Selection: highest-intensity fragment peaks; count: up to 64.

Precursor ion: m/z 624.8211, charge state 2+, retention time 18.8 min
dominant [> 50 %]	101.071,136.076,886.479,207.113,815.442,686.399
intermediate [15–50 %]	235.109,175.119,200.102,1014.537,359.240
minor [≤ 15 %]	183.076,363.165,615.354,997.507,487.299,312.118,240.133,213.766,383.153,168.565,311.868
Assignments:
ion	m/z
immonium Q	101.071
immonium Y	136.076
y8+	886.479
a2+	207.113
y7+	815.442
y6+	686.399
b2+	235.109
y1+	175.119
internal-AQ	200.102
y9+	1014.537
y3+	359.240
b3+	363.165
y5+	615.354
y9-NH3+	997.507
y4+	487.299
Leading candidate: YAQAEAQQALR
Reliability: almost certain, 99%
Molecular formula: C53H85N17O18; Monoisotopic mass: 1247.6258 Da; Error: +1.4 ppm; Cleavages seen: 8 of 10; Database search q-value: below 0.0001; Observed mass: 1247.628 Da; Order not fixed by the main ion series: Y1-A2, A9-L10

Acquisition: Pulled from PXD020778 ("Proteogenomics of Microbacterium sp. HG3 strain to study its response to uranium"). Sample source (organism): Microbacterium sp. The sample: strain: HG3. The proteins underwent trypsin digestion. What were the spectra measured on? Q Exactive HF.